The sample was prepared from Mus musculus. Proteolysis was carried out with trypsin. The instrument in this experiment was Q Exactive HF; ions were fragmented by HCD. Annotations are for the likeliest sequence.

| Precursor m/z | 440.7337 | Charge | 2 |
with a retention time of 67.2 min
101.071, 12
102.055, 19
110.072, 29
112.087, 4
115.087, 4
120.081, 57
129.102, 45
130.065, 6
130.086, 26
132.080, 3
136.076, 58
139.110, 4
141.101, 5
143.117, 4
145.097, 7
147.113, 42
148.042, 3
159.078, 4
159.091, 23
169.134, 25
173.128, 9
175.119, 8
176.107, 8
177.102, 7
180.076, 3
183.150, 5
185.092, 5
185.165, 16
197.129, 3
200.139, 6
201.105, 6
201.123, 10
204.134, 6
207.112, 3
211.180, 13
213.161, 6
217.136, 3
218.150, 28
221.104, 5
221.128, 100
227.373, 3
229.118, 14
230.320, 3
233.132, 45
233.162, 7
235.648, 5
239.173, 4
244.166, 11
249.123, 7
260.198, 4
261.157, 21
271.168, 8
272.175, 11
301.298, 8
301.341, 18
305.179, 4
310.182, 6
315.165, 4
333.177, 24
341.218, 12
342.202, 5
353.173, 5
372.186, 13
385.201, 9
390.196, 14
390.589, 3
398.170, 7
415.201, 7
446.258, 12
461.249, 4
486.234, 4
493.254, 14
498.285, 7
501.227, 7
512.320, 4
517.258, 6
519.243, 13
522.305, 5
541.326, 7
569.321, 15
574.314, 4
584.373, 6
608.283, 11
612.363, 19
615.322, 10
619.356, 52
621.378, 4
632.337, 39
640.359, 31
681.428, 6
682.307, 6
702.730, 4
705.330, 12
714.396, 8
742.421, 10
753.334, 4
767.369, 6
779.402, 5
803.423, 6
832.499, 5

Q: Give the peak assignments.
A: 147.113 -> y1 +K, 218.150 -> y2 +A, 333.177 -> y3 +D, 446.258 -> y4 +I, 632.337 -> y5 +W, 779.402 -> y6 +F, 249.123 -> b2 +TF, 129.102 -> y1-H2O, 130.086 -> y1-NH3, 200.139 -> y2-H2O, 201.123 -> y2-NH3, 315.165 -> y3-H2O, 221.128 -> a2, 415.201 -> internal-WID, 486.234 -> internal-WIDA, 120.081 -> immonium F, 159.091 -> immonium W

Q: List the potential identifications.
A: TFWIDAK (confidence 0.99)

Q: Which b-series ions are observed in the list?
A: b2.